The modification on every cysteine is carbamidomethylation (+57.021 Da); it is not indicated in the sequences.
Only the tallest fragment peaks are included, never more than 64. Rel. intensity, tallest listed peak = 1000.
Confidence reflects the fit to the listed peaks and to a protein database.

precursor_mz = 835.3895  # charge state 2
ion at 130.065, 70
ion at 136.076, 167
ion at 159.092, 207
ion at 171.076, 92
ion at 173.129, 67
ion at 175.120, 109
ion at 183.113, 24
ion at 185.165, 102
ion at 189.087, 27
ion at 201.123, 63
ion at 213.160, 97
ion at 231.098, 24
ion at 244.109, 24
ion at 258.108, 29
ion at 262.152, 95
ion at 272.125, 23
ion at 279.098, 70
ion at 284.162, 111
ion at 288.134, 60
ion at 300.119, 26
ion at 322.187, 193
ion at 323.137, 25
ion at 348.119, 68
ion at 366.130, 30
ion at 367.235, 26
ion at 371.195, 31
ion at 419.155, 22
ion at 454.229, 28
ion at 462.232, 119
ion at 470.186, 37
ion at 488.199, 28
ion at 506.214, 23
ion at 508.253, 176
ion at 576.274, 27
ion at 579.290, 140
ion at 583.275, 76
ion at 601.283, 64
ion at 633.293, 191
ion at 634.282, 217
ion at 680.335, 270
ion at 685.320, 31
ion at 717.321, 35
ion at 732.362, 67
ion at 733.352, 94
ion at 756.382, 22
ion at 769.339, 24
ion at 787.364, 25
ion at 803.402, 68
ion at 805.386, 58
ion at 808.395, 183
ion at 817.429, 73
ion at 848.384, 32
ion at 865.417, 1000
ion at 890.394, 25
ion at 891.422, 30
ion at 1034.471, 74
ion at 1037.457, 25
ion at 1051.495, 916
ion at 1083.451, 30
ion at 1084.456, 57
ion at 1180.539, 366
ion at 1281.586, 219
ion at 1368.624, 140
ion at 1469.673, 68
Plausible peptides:
  LSTSTEWGQTAGEFR: highly likely, 90%
Formula: C72H108N20O26 | Precursor error: -5.9 ppm | Share of listed intensity explained: 67% | Observed mass: 1668.764 Da
Explained peaks:
mz,ion
159.092,imm W
171.076,internal-ST-H2O
173.129,a2
175.120,y1
183.113,b2-H2O
189.087,internal-ST
201.123,b2
231.098,internal-TE
244.109,internal-WG
258.108,internal-AGE
284.162,b3-H2O
322.187,y2
371.195,b4-H2O
508.253,y4
579.290,y5
601.283,b6-H2O
680.335,y6
787.364,b7-H2O
808.395,y7
848.384,y8-NH3
865.417,y8
1034.471,y9-NH3
1051.495,y9
1180.539,y10
1281.586,y11
1368.624,y12
1469.673,y13

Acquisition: The enzyme used for digestion was trypsin. Fragmentation by HCD; spectra measured on Q Exactive.